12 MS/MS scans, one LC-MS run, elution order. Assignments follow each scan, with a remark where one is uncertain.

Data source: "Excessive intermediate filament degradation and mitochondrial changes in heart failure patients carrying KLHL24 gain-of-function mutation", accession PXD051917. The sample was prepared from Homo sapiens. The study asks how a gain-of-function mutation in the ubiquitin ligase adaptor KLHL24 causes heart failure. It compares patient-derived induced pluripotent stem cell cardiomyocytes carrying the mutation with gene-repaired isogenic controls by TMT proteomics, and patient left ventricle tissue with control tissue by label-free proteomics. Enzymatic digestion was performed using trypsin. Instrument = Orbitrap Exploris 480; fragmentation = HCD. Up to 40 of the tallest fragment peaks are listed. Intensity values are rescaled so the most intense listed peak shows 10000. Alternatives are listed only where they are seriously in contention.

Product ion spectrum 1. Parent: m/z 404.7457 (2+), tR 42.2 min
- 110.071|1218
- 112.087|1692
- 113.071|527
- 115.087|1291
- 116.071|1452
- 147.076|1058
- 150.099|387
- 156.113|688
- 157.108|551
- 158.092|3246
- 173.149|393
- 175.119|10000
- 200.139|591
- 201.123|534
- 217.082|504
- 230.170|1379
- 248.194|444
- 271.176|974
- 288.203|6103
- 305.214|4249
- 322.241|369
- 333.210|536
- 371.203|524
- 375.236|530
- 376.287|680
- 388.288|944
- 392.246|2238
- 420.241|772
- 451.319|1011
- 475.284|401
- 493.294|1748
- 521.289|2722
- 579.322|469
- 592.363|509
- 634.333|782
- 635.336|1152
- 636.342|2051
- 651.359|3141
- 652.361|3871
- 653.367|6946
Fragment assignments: nothing assigned
Match: unidentified
Measured neutral mass: 807.477 Da

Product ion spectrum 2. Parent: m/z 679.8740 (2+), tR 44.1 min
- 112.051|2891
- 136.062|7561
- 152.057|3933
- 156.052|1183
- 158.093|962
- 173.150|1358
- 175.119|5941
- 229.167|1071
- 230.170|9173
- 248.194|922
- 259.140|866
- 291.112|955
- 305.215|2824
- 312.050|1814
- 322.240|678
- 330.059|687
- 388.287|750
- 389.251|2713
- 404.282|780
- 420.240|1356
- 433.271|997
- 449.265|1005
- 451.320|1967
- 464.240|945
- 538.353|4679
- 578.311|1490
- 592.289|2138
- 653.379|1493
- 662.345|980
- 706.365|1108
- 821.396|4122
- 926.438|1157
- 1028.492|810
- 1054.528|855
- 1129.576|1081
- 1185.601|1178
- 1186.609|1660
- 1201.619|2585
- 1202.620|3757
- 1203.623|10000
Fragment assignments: 451.320 = y1 +K[TMTpro], 538.353 = y2 +S, 653.379 = y3 +D, 449.265 = b2 +[TMTpro]-GS, 578.311 = b3 +E, 706.365 = b4 +Q, 821.396 = b5 +D, 305.215 = whole tag
Match: [TMTpro]-GSEQDSK[TMTpro]
Match probability: 65%
Measured neutral mass: 1357.733 Da

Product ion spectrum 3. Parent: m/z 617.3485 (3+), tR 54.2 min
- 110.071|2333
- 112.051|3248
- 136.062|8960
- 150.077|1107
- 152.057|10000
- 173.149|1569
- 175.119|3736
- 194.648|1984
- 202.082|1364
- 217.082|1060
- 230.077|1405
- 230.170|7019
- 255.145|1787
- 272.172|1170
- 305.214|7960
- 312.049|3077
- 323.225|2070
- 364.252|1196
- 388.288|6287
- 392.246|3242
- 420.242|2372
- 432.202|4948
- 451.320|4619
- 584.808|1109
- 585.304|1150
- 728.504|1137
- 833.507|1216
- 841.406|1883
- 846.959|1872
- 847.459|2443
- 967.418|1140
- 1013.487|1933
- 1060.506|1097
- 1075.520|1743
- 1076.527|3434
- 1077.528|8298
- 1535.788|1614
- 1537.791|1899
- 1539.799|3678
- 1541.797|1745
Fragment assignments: 451.320 = y1 +K[TMTpro], 420.242 = b1 +[TMTpro]-D, 967.418 = b6, 392.246 = a1, 305.214 = whole tag
Match: [TMTpro]-DSSEEDK[TMTpro]K[TMTpro]
Match probability: 55%
Measured neutral mass: 1849.024 Da

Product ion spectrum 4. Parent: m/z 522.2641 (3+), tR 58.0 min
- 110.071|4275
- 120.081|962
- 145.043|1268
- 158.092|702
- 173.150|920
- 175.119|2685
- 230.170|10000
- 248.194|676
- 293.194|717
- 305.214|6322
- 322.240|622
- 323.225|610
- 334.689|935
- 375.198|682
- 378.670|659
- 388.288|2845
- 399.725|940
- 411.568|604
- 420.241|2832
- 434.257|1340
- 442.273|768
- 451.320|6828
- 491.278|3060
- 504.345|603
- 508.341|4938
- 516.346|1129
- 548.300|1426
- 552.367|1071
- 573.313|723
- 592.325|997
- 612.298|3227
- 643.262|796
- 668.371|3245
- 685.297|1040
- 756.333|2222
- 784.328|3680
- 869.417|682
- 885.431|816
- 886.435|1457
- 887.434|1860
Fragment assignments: 451.320 = y1 +K[TMTpro], 508.341 = y2 +G, 668.371 = y3 +C[Carbamidomethyl], 334.689 = y3^2+, 305.214 = whole tag
Match: [TMTpro]-M[Oxidation]C[Carbamidomethyl]PSTC[Carbamidomethyl]GK[TMTpro]
Match probability: 30%
Measured neutral mass: 1563.770 Da

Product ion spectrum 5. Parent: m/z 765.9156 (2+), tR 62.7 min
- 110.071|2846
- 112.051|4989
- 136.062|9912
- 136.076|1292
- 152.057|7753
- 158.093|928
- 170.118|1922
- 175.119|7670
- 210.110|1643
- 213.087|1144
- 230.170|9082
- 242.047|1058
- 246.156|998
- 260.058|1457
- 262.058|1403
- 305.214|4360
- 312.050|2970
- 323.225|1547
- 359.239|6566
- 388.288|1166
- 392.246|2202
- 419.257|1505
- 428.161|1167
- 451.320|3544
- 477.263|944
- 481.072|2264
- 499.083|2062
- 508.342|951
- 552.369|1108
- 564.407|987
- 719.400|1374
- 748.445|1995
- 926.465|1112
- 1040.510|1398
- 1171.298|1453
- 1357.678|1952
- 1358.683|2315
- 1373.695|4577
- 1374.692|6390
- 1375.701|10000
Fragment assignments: 175.119 = y1 +R, 246.156 = y2 +A, 359.239 = y3 +L, 926.465 = y10, 1040.510 = y11 +N, 392.246 = b1 +[TMTpro]-S, 719.400 = b5, 158.093 = y1-NH3, 305.214 = whole tag
Match: [TMTpro]-SVNGGPGSPDLAR
Match probability: 90%
Chemical formula: C58[13C]7H108N18[15N]2O22
Theoretical neutral mass: 1529.8123 Da
Share of listed intensity explained: 22%
Protein match: Protocadherin-7 (PCDH7, O60245)
Measured neutral mass: 1529.817 Da
Order taken from the database: P6-D10

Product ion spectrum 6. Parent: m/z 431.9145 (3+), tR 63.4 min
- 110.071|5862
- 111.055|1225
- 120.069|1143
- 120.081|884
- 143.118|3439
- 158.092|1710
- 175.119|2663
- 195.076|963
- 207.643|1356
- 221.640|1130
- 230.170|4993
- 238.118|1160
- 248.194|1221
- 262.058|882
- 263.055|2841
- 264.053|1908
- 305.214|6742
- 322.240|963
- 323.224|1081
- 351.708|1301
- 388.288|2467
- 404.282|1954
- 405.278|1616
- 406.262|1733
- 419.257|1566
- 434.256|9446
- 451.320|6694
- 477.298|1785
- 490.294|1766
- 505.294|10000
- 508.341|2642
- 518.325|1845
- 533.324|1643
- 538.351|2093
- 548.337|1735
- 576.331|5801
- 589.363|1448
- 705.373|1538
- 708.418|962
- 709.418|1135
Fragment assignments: nothing assigned
Match: not identified
Measured neutral mass: 1292.722 Da

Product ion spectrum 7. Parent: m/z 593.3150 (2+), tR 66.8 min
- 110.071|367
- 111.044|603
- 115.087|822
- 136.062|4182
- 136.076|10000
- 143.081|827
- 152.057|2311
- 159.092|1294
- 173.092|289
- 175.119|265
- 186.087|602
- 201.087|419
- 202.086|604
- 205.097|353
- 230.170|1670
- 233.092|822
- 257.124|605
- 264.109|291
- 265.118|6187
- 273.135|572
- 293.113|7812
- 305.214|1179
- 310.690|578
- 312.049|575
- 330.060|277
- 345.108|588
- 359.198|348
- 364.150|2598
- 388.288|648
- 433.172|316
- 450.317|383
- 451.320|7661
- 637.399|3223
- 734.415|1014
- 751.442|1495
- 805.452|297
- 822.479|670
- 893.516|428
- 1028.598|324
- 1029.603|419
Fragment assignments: nothing assigned
Match: no peptide assigned
Measured neutral mass: 1184.615 Da

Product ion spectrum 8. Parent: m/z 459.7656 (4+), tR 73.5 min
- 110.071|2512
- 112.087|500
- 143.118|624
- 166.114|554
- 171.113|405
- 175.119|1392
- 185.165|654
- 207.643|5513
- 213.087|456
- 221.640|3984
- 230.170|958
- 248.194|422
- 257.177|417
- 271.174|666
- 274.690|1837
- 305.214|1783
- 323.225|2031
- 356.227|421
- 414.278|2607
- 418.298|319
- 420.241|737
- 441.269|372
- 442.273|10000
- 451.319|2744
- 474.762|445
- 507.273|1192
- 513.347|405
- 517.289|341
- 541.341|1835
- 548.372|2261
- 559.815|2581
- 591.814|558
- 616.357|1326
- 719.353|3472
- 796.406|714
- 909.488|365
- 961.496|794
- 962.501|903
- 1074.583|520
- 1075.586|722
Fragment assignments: nothing assigned
Match: none found
Measured neutral mass: 1835.033 Da

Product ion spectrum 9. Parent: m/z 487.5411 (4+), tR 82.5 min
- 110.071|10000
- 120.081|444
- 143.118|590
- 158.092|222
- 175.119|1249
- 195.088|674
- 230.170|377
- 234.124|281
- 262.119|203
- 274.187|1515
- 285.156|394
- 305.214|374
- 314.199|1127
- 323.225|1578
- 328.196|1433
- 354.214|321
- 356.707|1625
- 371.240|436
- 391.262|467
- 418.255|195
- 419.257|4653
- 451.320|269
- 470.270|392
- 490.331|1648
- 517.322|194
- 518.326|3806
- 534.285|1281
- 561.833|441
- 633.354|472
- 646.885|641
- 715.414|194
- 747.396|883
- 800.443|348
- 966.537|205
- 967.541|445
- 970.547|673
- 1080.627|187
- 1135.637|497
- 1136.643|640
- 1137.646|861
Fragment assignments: nothing assigned
Match: no peptide assigned
Measured neutral mass: 1946.135 Da

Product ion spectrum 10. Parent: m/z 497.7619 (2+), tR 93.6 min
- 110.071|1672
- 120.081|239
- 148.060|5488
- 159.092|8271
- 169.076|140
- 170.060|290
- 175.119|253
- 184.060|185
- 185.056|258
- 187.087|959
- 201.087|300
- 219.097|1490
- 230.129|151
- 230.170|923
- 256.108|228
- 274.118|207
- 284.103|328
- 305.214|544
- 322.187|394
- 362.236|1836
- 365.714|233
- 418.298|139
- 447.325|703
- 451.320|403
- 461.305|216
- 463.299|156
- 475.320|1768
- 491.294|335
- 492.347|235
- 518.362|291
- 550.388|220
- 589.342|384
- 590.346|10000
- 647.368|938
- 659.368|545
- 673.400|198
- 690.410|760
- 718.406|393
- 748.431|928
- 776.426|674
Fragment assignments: nothing assigned
Match: no peptide assigned
Measured neutral mass: 993.509 Da

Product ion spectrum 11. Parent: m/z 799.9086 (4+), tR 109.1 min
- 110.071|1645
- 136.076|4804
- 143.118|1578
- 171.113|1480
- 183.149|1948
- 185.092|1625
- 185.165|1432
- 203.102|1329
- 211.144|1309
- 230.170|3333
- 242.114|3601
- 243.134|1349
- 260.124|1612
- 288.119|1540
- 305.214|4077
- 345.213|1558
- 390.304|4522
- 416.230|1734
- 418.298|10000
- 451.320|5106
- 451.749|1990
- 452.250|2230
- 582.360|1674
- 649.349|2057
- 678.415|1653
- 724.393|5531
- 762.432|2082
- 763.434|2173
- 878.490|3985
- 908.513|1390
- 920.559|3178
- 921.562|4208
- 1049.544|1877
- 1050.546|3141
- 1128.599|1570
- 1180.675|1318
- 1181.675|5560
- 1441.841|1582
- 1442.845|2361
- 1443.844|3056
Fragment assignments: 451.320 = y1 +K[TMTpro], 582.360 = y2 +M, 649.349 = b3 +[TMTpro]-ENT, 762.432 = b4 +L, 110.071 = Imm-H, 305.214 = whole tag
Match: [TMTpro]-ENTLVSEHAQRDQRETQC[Carbamidomethyl]QMK[TMTpro]
Match probability: 90%
Chemical formula: C118[13C]14H220N38[15N]4O45S2
Theoretical neutral mass: 3195.6010 Da
Share of listed intensity explained: 15%
Protein match: Ankyrin repeat domain-containing protein 30A (ANKRD30A, Q9BXX3)
Measured neutral mass: 3195.605 Da
Order taken from the database: E1-T3, V5-Q19

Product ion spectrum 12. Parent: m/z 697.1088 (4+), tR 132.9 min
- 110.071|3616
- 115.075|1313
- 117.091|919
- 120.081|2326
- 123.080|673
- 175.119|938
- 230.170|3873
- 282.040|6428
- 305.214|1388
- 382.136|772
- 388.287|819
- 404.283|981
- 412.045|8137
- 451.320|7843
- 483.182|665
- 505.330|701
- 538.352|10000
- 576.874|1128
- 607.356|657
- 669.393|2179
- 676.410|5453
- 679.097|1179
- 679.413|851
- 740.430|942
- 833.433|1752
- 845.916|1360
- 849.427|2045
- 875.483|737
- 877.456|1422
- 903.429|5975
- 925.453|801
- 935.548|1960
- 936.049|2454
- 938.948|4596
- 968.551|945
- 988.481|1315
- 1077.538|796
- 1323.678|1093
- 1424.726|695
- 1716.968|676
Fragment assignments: nothing assigned
Match: unassigned
Measured neutral mass: 2784.406 Da